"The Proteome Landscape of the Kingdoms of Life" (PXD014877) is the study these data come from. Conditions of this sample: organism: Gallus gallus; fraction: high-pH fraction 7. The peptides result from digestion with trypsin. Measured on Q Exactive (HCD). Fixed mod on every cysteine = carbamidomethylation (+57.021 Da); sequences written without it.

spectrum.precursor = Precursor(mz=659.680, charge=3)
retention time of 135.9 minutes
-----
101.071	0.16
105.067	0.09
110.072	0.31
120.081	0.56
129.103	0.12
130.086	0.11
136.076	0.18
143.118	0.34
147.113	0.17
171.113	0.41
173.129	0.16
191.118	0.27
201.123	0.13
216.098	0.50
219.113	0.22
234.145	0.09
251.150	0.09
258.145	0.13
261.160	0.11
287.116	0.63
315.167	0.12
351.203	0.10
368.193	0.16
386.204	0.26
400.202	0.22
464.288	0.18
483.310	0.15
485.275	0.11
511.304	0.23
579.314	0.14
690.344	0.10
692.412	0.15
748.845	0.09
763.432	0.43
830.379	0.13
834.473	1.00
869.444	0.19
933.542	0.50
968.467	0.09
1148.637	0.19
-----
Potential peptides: {"GLSQLVPSVQSQQLYDSK": 0.90}
Mods: none
Monoisotopic mass: 1976.0215 Da
Explained intensity: 26%
Protein's organism: Gallus gallus
Neutral mass: 1976.018 Da
Stretches of unproven order: G1-L2, L5-V6, P7-Q10, S11-D16
Annotated peaks:
-----
101.071	0.16 [Q immonium]
105.067	0.09 [?]
110.072	0.31 [?]
120.081	0.56 [?]
129.103	0.12 [y1-H2O]
130.086	0.11 [y1-NH3]
136.076	0.18 [Y immonium]
143.118	0.34 [a2]
147.113	0.17 [y1]
171.113	0.41 [b2]
173.129	0.16 [?]
191.118	0.27 [?]
201.123	0.13 [?]
216.098	0.50 [?]
219.113	0.22 [?]
234.145	0.09 [y2]
251.150	0.09 [?]
258.145	0.13 [b3]
261.160	0.11 [?]
287.116	0.63 [?]
315.167	0.12 [internal SVQ]
351.203	0.10 [?]
368.193	0.16 [b4-H2O]
386.204	0.26 [b4]
400.202	0.22 [?]
464.288	0.18 [?]
483.310	0.15 [?]
485.275	0.11 [?]
511.304	0.23 [?]
579.314	0.14 [?]
690.344	0.10 [y12++]
692.412	0.15 [?]
748.845	0.09 [?]
763.432	0.43 [?]
830.379	0.13 [?]
834.473	1.00 [?]
869.444	0.19 [?]
933.542	0.50 [?]
968.467	0.09 [y8]
1148.637	0.19 [?]
-----